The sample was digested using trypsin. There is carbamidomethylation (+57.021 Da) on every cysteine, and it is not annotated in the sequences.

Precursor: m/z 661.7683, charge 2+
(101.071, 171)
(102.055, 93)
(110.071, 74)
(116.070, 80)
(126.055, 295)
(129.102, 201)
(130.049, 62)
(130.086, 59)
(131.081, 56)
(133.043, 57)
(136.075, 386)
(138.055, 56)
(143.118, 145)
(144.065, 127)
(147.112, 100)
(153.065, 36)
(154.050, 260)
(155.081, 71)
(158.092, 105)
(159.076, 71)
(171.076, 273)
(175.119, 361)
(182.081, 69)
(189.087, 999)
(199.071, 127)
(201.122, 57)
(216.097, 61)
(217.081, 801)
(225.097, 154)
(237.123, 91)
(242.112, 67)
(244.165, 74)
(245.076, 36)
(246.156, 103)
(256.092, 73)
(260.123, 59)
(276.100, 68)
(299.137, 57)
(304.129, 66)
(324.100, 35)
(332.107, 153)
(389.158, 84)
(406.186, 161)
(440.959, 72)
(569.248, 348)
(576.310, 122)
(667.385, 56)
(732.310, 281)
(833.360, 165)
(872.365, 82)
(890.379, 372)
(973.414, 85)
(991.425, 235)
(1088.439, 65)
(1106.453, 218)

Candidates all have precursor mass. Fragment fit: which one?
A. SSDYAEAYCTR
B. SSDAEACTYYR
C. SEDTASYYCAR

(C)

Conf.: 0.99
Fragment assignments: Imm-E 102.055; int AS-CO 131.081; Imm-C(cam) 133.043; Imm-Y 136.075; y1-NH3 158.092; int AS 159.076; y1 175.119; a2 189.087; b2-H2O 199.071; b2 217.081; int TAS-H2O 242.112; int ED 245.076; y2 246.156; int TAS 260.123; int YC 324.100; b3 332.107; y3-NH3 389.158; y3 406.186; y4 569.248; y5 732.310; y7-H2O 872.365; y7 890.379; y8-H2O 973.414; y8 991.425; y9-H2O 1088.439; y9 1106.453